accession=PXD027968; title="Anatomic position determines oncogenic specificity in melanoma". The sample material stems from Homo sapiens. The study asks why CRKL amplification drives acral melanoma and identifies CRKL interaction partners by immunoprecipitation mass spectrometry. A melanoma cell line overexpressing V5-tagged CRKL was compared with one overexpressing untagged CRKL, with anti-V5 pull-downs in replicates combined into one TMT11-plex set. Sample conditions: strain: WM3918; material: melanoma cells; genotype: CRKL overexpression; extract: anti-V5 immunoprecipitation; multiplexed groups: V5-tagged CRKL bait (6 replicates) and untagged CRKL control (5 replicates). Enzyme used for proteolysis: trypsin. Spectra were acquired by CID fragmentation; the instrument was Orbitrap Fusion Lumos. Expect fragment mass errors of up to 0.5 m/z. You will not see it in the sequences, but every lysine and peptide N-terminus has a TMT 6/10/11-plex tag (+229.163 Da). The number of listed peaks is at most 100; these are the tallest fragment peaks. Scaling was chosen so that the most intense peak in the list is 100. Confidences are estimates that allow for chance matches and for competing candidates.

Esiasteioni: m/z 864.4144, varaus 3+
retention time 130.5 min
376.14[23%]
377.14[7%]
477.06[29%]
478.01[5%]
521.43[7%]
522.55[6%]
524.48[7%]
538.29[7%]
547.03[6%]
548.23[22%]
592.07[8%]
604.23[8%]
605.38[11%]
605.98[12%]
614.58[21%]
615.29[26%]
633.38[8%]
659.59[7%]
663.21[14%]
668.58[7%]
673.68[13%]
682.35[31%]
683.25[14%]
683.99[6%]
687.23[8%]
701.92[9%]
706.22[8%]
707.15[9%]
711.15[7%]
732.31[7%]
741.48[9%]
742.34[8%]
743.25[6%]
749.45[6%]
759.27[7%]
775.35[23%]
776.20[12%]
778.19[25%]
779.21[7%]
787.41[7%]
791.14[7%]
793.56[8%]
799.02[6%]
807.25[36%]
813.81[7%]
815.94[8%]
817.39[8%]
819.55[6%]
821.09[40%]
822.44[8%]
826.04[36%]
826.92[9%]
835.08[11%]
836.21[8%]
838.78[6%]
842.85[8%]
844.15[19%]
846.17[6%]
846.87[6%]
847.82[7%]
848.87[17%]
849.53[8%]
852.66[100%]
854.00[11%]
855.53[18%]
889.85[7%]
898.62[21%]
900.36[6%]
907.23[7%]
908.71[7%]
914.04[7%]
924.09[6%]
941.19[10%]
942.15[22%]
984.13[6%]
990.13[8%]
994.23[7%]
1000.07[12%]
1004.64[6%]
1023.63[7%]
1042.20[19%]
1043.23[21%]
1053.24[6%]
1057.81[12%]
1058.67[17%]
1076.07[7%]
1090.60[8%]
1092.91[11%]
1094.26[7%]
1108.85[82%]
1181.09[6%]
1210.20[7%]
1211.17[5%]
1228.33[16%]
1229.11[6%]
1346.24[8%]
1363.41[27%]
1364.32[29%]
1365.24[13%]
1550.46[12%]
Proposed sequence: QYANDN[Deamidated]GVDGVWTYDDATK, 0.65; alternatively QYAN[Deamidated]DNGVDGVWTYDDATK, 0.20; alternatively Q[Deamidated]YANDNGVDGVWTYDDATK, 0.05
Same sequence; the site is what is uncertain.
Peak annotations, taking the likeliest candidate: 376.14 (y1); 377.14 (y1 iso1); 477.06 (y2); 478.01 (y2 iso1); 548.23 (y3); 592.07 (b3); 604.23 (b9++); 614.58 (y8++); 663.21 (y4); 682.35 (b11++); 706.22 (b4); 775.35 (b12++); 778.19 (y5); 779.21 (y5 iso1); 821.09 (b5); 826.04 (b13++); 907.23 (b14++); 941.19 (y6); 1000.07 (y16++); 1042.20 (y7); 1057.81 (b17++); 1108.85 (b18++); 1228.33 (y8); 1363.41 (b11)